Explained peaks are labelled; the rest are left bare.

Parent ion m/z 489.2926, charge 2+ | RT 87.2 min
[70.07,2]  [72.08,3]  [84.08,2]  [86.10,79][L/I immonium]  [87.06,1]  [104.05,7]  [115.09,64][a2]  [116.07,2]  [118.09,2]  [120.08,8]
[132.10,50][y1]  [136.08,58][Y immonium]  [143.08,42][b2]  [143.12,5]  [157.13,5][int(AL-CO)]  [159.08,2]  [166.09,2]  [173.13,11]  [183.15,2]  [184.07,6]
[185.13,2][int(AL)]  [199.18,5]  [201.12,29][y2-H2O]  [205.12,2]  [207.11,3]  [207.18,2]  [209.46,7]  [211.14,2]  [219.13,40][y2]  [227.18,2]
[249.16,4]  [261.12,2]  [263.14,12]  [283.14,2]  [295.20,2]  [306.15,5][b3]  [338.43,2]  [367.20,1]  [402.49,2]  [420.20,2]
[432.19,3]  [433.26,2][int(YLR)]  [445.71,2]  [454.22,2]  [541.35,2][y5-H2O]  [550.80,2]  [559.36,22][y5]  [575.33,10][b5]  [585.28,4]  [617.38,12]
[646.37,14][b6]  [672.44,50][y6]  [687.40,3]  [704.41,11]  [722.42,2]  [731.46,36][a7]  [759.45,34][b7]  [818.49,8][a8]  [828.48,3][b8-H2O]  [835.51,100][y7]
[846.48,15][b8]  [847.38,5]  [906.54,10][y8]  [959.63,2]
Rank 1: AAYLRALSL [99%]
Modified residues: none; Elemental formula: C45H76N12O12; Calculated mass: 976.5706 Da; Intensity explained: 82%; Bond coverage: 8 of 8; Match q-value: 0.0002; From protein: UDP-N-acetylglucosamine--peptide N-acetylglucosaminyltransferase 110 kDa subunit (OGT, O15294); Taxon: Homo sapiens; Order not fixed by the main ion series: none

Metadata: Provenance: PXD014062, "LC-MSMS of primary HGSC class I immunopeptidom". The sample was sourced from Homo sapiens. Sample details: material: ovarian tumor tissue; clinical group: high-grade serous ovarian carcinoma; extract: MHC class I immunoprecipitated peptides (W6/32). Enzyme field: none; sample not digested. The peptides were measured on Q Exactive HF.